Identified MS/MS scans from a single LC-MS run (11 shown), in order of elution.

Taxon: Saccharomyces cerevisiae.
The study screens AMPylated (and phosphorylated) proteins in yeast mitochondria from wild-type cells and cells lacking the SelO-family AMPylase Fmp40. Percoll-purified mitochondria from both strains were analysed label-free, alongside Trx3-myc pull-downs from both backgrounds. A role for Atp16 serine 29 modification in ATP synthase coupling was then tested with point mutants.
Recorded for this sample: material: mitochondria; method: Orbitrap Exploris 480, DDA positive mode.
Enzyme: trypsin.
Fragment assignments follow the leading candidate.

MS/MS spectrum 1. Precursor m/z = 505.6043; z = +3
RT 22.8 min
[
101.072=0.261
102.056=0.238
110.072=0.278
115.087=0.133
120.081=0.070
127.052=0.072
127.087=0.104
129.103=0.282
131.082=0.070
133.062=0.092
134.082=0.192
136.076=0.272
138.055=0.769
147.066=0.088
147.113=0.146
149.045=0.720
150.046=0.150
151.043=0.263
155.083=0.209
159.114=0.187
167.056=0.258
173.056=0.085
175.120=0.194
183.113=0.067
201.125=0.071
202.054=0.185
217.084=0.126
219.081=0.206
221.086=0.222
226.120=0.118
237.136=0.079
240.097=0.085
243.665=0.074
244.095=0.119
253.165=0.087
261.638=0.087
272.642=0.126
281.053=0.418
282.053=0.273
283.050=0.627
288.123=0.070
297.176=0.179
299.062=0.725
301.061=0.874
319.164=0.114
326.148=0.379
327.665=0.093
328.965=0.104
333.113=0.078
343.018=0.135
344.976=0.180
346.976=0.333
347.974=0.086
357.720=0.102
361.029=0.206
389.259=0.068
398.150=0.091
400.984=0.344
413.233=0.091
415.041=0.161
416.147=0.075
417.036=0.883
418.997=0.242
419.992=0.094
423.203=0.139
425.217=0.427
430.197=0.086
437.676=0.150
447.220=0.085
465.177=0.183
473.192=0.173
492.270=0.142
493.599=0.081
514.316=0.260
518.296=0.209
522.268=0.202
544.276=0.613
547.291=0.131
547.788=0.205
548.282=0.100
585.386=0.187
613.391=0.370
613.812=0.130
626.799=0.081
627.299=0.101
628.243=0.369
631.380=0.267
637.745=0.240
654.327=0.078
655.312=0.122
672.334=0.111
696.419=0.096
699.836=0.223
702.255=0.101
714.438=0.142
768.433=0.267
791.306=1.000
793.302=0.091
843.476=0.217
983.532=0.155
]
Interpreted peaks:
  101.072 imm Q
  102.056 imm E
  120.081 imm F
  127.087 b2-NH3 2+
  129.103 y1-H2O
  147.113 y1
  175.120 b3-H2O 2+
  253.165 b2-NH3
  272.642 y5 2+
  319.164 y3
  327.665 y6-H2O 2+
  357.720 b6 2+
  413.233 b7-H2O 2+
  430.197 y4-NH3
  447.220 y4
  514.316 b4
  544.276 y5
  585.386 a5
  613.391 b5
  654.327 y6-H2O
  655.312 y6-NH3
  672.334 y6
  696.419 b6-H2O
  714.438 b6
  843.476 b7
Peptide: LRPFVTEQPQGDK
Estimated confidence: very high, 99%
Mods: none; Precursor mass error: +1.4 ppm; Cleavages seen: 8 of 12
Likely also present: STHVPVGDDQSQHLELTR/4 at m/z 505.50, with b3 326.148, b4 425.217, y4 518.296, b5 522.268, y5 631.380, y8 983.532

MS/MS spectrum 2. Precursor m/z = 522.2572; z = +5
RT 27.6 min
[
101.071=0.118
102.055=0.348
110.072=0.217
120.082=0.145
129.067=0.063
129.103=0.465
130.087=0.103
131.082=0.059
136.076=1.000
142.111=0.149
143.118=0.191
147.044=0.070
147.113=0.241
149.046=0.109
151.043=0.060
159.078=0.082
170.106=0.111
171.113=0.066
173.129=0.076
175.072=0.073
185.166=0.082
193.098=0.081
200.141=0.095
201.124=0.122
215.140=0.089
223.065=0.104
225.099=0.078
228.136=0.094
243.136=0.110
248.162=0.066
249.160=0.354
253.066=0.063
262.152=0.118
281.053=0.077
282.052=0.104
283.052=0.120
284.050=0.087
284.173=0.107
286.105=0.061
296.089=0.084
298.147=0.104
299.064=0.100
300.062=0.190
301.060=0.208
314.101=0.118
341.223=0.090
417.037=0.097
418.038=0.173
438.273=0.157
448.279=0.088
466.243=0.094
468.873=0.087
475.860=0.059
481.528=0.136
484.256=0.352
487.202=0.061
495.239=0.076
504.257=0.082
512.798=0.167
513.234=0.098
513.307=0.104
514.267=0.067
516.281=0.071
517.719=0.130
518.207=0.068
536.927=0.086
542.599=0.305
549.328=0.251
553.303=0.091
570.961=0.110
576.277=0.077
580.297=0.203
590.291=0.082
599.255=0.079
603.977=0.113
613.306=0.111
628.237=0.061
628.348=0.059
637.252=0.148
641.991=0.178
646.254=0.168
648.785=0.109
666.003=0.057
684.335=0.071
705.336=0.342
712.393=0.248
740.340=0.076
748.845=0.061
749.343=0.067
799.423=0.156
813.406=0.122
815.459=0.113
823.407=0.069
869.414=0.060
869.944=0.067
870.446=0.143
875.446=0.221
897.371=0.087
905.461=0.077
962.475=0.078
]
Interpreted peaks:
  101.071 imm Q
  102.055 imm E
  110.072 imm H
  129.103 y1-H2O
  130.087 y1-NH3
  136.076 imm Y
  147.113 y1
  284.173 y2
  298.147 y5-H2O 2+
  466.243 y4-H2O
  484.256 y4
  504.257 b12 3+
  542.599 b13 3+
  580.297 b14 3+
  603.977 b15 3+
  613.306 y5
  628.237 int(PYHDD)
  641.991 b16 3+
  684.335 y6
  740.340 b6-NH3
  813.406 b13 2+
  869.414 y8
  869.944 b14 2+
  870.446 b7
  905.461 b15 2+
  962.475 b16 2+
Peptide: KEQEELLKPYHDDLANAEAEHK
Estimated confidence: high, 90%
Mods: none; Precursor mass error: -4.5 ppm; Cleavages seen: 10 of 21

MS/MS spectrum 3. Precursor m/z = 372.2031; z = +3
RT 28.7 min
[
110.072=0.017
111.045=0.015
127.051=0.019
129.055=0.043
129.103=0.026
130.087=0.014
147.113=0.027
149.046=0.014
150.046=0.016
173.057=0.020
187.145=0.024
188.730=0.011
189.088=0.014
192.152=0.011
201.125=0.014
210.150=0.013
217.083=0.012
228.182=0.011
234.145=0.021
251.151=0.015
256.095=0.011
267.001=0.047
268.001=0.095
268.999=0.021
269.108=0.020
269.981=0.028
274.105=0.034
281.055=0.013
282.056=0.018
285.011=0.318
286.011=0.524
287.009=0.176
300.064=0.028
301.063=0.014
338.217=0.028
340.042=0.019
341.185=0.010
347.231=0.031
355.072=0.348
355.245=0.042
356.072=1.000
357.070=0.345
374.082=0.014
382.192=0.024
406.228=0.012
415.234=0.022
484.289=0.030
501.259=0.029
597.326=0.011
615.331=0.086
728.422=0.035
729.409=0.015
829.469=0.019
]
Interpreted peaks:
  110.072 imm H
  129.103 y1-H2O
  130.087 y1-NH3
  147.113 y1
  234.145 y2
  347.231 y3
  406.228 y7-H2O 2+
  415.234 y7 2+
  484.289 y4
  501.259 y9 2+
  597.326 y5-H2O
  615.331 y5
  728.422 y6
  829.469 y7
Peptide: IGDTIMHLSK
Estimated confidence: high, 90%
Mods: none; Precursor mass error: +2.0 ppm; Cleavages seen: 8 of 9

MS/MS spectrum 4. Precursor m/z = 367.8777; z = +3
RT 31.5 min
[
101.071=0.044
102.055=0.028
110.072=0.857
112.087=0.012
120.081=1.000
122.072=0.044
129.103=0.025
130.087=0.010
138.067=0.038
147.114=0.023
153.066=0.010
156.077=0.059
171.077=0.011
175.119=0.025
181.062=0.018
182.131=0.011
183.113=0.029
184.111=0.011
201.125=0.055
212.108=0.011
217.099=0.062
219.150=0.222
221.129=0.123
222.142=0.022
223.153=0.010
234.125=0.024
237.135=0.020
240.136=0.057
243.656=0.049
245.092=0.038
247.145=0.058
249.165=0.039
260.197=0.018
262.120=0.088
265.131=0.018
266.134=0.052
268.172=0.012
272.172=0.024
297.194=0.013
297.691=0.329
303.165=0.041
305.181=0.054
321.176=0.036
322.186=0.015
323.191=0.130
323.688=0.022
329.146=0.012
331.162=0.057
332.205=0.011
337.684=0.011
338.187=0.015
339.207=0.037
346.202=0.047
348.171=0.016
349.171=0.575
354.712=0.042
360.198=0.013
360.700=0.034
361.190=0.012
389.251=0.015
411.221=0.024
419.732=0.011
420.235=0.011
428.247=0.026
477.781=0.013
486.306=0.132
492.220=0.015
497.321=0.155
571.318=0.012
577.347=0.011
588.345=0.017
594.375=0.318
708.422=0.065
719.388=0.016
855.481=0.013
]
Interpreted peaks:
  112.087 imm R-NH3
  120.081 imm F
  175.119 y1
  219.150 a2
  234.125 int(FN-CO)
  247.145 b2
  249.165 y4 2+
  262.120 int(FN)
  272.172 y2
  297.691 y5 2+
  346.202 y6-NH3 2+
  354.712 y6 2+
  361.190 int(VFN)
  419.732 y7-NH3 2+
  420.235 y7-NH3 2+ isotope
  428.247 y7 2+
  477.781 y8 2+
  497.321 y4
  577.347 y5-NH3
  594.375 y5
  708.422 y6
  855.481 y7
Peptide: FVFNPPKPR
Estimated confidence: very high, 99%
Mods: none; Precursor mass error: -1.7 ppm; Cleavages seen: 7 of 8

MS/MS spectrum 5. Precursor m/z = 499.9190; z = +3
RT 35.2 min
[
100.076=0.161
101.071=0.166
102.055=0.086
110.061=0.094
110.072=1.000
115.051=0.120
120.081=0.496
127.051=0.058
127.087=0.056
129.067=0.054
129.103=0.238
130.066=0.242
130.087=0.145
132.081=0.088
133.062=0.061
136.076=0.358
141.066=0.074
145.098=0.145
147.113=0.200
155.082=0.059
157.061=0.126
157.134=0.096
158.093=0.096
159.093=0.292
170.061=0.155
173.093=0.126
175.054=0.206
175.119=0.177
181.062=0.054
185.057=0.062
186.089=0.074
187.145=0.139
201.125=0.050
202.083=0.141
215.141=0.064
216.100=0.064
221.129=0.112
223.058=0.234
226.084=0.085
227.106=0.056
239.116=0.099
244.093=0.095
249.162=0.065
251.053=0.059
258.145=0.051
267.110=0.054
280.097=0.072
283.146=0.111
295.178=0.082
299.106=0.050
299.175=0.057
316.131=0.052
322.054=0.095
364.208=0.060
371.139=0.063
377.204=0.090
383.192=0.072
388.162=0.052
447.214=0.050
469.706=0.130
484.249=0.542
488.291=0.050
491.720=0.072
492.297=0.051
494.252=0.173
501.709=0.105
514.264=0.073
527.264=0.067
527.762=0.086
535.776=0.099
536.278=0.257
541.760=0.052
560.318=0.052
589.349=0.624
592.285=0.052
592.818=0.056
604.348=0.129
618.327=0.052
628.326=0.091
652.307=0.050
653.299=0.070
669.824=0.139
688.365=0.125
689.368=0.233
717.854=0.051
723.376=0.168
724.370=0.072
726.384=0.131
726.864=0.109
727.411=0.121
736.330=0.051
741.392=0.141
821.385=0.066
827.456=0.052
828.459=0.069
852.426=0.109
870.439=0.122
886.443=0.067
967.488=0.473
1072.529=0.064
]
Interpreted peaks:
  101.071 a1
  102.055 imm E
  110.072 imm H
  120.081 imm F
  158.093 y1-NH3
  175.119 y1
  216.100 a2
  226.084 b2-H2O
  244.093 b2
  295.178 y5 2+
  299.175 int(AIN)
  492.297 y4
  527.264 y9-NH3 2+
  527.762 y9-NH3 2+ isotope
  535.776 y9 2+
  589.349 y5
  653.299 b6-H2O
  827.456 y7
Peptide: QDAINETHPFGIR
Estimated confidence: very high, 99%
Mods: none; Precursor mass error: -1.3 ppm; Cleavages seen: 6 of 12

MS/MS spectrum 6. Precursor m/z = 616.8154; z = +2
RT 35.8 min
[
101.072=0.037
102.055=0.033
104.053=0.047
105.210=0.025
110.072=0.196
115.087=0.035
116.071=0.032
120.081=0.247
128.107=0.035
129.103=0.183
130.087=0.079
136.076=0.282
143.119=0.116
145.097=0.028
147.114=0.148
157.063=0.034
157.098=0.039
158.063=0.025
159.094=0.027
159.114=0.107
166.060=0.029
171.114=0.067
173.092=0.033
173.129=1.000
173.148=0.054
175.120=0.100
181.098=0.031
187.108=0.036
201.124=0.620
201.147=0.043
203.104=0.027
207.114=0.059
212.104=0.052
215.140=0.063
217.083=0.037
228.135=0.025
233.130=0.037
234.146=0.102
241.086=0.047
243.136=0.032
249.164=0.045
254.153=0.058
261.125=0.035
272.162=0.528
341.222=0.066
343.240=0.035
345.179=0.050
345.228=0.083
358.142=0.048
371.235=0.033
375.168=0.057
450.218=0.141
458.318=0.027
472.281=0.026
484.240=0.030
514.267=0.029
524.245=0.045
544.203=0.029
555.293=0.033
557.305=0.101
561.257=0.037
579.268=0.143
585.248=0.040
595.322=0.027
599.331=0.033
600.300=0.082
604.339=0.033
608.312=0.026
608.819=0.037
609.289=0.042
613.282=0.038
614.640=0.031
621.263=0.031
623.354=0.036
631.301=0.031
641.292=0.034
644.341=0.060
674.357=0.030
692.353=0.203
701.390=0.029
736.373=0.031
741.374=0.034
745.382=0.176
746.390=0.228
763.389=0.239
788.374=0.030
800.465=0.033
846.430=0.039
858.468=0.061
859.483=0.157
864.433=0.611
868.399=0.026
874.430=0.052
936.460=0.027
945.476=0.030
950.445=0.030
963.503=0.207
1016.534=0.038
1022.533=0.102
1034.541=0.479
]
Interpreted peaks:
  136.076 imm Y
  175.120 y1
  212.104 b2
  345.228 y3
  358.142 b3-NH3
  375.168 b3
  557.305 y5
  608.312 p-NH3 2+
  608.819 p-NH3 2+ isotope
  644.341 y6
  745.382 y7
  858.468 y8
Peptide: NPYLTSPDGLR
Estimated confidence: high, 90%
Mods: none; Precursor mass error: -2.8 ppm; Cleavages seen: 7 of 10

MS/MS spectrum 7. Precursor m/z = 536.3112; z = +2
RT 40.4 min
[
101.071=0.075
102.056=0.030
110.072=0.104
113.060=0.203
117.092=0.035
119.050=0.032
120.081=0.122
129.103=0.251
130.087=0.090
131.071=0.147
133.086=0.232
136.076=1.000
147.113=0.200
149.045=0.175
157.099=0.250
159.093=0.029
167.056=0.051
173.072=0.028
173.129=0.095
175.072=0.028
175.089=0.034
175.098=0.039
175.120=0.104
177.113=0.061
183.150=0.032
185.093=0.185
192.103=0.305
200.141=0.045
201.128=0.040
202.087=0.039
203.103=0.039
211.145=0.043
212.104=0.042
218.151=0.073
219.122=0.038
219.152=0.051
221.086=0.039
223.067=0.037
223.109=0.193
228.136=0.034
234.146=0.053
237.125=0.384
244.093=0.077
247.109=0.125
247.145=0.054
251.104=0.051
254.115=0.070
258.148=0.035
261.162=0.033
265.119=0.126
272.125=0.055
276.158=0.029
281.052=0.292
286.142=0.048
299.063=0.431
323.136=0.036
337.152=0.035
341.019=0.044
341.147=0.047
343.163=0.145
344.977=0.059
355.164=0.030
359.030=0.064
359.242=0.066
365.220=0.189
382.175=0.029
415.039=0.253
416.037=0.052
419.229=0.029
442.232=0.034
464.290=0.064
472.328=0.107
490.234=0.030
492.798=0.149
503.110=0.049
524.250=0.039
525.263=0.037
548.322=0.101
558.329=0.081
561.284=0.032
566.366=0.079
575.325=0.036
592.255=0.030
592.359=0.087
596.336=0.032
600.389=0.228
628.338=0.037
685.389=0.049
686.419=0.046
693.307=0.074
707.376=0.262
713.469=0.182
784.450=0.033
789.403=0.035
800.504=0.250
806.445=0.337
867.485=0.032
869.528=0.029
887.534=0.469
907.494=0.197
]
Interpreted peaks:
  101.071 imm Q
  157.099 a2
  175.120 y1
  185.093 b2
  254.115 b3-H2O
  272.125 b3
  341.147 b4-H2O
  359.242 y3
  472.328 y4
  492.798 y9 2+
  600.389 y5
  713.469 y6
  800.504 y7
  869.528 y8-H2O
  887.534 y8
Peptide: SPSSLQIALR
Estimated confidence: very high, 99%
Mods: none; Precursor mass error: -0.5 ppm; Cleavages seen: 8 of 9

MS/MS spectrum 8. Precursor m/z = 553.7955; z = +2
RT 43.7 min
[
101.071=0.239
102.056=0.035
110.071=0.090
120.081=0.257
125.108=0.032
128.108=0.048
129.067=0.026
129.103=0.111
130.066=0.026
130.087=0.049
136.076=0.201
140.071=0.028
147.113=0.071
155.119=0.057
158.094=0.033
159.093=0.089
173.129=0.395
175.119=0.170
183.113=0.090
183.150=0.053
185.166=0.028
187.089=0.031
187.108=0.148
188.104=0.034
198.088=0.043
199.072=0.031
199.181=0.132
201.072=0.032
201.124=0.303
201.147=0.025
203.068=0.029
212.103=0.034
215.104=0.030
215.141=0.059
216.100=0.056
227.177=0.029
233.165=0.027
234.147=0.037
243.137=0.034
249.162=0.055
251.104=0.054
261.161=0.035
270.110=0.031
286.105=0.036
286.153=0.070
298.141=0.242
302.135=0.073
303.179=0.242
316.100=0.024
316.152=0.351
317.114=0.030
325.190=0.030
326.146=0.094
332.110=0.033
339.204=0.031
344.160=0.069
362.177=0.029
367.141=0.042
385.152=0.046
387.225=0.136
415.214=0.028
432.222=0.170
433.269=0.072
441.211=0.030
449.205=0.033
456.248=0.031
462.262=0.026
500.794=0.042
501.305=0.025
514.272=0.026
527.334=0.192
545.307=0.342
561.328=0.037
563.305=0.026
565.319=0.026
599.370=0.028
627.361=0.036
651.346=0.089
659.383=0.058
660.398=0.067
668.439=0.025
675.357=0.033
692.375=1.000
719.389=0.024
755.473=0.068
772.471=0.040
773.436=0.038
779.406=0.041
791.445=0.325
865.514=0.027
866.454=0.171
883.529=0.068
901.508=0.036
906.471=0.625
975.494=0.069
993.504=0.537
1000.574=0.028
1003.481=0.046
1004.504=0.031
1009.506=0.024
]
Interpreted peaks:
  101.071 imm Q
  102.056 imm E
  120.081 imm F
  158.094 y1-NH3
  173.129 a2
  175.119 y1
  183.113 b2-H2O
  187.108 int(DV-CO)
  201.124 b2
  203.068 int(SD)
  215.104 int(DV)
  233.165 int(FL-CO)
  261.161 int(FL)
  286.153 y2-NH3
  298.141 b3-H2O
  302.135 int(SDV)
  303.179 y2
  316.152 b3
  432.222 y3
  449.205 int(SDVF)
  545.307 y4
  692.375 y5
  773.436 y6-H2O
  791.445 y6
  906.471 y7
  975.494 y8-H2O
  993.504 y8
Peptide: LSDVFLEQR
Estimated confidence: very high, 99%
Mods: none; Precursor mass error: -0.3 ppm; Cleavages seen: 8 of 8

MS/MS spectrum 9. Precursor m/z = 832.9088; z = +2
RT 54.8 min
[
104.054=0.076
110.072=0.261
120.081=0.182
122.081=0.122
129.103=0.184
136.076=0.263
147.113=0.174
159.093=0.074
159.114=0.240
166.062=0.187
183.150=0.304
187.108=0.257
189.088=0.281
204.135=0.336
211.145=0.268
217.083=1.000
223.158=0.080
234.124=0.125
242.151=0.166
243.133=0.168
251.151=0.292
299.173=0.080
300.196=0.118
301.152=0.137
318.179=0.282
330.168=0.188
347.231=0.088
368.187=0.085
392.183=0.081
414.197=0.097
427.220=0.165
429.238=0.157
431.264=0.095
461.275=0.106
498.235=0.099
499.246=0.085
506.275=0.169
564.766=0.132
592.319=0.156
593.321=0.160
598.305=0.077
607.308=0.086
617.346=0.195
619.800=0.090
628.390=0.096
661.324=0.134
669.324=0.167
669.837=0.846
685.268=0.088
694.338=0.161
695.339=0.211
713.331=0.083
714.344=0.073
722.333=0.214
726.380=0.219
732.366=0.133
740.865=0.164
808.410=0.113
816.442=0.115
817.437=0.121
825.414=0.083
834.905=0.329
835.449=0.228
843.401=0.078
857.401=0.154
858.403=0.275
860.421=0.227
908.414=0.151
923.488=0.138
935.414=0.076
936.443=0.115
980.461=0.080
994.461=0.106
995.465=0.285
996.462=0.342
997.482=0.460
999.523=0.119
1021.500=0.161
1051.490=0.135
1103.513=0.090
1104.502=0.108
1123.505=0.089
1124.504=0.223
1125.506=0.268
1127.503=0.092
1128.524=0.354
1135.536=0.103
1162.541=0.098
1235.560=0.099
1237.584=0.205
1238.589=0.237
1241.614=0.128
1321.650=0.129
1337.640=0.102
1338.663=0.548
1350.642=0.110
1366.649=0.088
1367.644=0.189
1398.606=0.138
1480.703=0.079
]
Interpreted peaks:
  104.054 imm M
  110.072 imm H
  120.081 imm F
  136.076 imm Y
  159.114 a2
  187.108 b2
  300.196 b3
  429.238 b4
  506.275 y4
  619.800 b11-H2O 2+
  694.338 y6
  857.401 y7
  994.461 y8
  1123.505 y9
  1238.589 b11-H2O
Peptide: SVIELEHYGMPFSR
Estimated confidence: high, 90%
Mods: none; Precursor mass error: +0.1 ppm; Cleavages seen: 8 of 13

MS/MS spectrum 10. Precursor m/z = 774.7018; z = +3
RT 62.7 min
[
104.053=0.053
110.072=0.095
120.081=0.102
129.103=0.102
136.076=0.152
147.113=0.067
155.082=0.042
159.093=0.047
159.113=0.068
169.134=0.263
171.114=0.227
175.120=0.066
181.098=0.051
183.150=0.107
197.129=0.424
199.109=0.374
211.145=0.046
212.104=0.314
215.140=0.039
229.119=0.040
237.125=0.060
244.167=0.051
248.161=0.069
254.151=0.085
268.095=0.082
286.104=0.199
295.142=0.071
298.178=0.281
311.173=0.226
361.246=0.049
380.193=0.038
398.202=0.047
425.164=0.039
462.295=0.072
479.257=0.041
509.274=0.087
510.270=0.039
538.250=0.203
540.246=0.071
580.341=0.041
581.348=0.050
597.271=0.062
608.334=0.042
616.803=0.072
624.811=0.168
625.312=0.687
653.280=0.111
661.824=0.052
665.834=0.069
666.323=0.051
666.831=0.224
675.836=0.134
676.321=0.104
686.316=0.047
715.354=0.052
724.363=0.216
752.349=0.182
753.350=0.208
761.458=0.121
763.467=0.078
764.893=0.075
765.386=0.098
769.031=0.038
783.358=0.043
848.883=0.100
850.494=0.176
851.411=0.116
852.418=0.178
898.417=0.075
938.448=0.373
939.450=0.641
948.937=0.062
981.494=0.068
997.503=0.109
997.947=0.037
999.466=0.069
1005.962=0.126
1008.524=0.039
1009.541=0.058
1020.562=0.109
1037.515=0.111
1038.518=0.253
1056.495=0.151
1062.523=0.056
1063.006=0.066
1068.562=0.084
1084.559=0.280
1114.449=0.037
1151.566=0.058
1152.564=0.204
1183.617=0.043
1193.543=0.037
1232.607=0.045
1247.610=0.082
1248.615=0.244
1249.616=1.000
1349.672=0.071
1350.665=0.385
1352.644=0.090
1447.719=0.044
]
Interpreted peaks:
  104.053 imm M
  110.072 imm H
  120.081 imm F
  136.076 imm Y
  171.114 a2
  175.120 y1
  181.098 b2-H2O
  199.109 b2
  509.274 b5-H2O
  597.271 y10 2+
  608.334 b6-H2O
  624.811 b12-H2O 2+
  686.316 y5
  769.031 p-NH3 3+
  783.358 y14 2+
  848.883 y15 2+
  898.417 y16 2+
  948.937 y17 2+
  999.466 y8
  1005.962 y18 2+
  1056.495 y9
  1193.543 y10
  1248.615 b12-H2O
Peptide: TPLNTVMDSLGHGGQQYFNSR
Estimated confidence: very high, 99%
Mods: none; Precursor mass error: -1.0 ppm; Cleavages seen: 11 of 20

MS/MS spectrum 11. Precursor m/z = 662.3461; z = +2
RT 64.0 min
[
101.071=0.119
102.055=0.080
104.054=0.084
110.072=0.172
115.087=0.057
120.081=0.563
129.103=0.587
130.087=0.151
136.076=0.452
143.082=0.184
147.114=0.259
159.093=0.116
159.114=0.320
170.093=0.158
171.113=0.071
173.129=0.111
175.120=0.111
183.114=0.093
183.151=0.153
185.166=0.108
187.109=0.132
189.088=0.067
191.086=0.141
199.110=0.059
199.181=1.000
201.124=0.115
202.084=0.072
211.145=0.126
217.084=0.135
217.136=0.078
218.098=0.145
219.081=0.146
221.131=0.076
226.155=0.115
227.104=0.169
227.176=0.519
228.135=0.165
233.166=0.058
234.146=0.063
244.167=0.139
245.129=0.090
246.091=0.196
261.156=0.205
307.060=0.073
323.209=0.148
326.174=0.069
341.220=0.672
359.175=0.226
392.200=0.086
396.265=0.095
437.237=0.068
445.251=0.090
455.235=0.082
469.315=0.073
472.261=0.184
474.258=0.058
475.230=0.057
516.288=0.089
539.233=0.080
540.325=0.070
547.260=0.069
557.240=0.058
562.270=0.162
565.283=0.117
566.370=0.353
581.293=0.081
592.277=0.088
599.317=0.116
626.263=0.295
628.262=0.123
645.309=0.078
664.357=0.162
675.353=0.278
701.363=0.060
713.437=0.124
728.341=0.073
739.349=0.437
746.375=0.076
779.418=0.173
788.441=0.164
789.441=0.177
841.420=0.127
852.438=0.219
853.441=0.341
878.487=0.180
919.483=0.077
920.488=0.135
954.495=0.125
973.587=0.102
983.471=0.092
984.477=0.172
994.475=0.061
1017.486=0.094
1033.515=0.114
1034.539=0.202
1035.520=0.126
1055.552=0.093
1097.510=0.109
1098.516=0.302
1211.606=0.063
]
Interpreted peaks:
  104.054 imm M
  129.103 y1-H2O
  130.087 y1-NH3
  147.114 y1
  199.181 a2
  227.176 b2
  261.156 y2
  323.209 b3-H2O
  341.220 b3
  359.175 int(LNM)
  392.200 y3
  445.251 int(MILS)
  455.235 b4-NH3
  472.261 b4
  539.233 y4
  562.270 y5-CH4SO
  626.263 y5
  675.353 y6-CH4SO
  739.349 y6
  788.441 y7-CH4SO
  852.438 y7
  983.471 y8
  1033.515 y9-CH4SO
  1097.510 y9
Peptide: LLNMILSM(ox)MNK
Estimated confidence: high, 90%
Other possibilities: LLNMILSMM(ox)NK - very low, 10%
Mods: oxidation on M8; Precursor mass error: +1.2 ppm; Cleavages seen: 9 of 10